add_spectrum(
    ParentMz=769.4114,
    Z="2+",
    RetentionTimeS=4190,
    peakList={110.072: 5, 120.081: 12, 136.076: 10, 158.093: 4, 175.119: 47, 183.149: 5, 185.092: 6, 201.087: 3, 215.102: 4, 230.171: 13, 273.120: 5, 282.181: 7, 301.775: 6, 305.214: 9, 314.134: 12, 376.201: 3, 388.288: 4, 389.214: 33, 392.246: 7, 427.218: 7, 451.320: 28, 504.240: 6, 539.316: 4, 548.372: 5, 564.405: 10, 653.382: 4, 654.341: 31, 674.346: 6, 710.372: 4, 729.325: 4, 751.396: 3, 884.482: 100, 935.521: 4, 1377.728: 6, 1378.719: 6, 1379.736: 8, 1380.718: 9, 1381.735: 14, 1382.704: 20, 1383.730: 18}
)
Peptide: (tmtpro)-SFDPIAVDVDR, high, 99%
Modifications: a TMTpro tag on the N-terminus
Theoretical neutral mass: 1536.8109 Da
Explained intensity: 57%
Observed mass: 1536.808 Da
Order not shown by the fragments: V9-D10
Peak assignments:
y1 175.119
y3 389.214
y4 504.240
y6 674.346
y8 884.482
b1 392.246
b2 539.316
b3 654.341
b4 751.396
b6 935.521
y1-17 158.093
y2-17 273.120
int(VD) 215.102
int(PIA) 282.181
F immonium 120.081
whole tag 305.214

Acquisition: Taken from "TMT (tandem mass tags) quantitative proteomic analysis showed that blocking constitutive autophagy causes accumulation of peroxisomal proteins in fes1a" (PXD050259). Source species: Arabidopsis thaliana. Sample details: material: seedlings; medium: MS solid medium. The peptides come from proteins digested with trypsin. Run on Q Exactive HF, fragmented with HCD.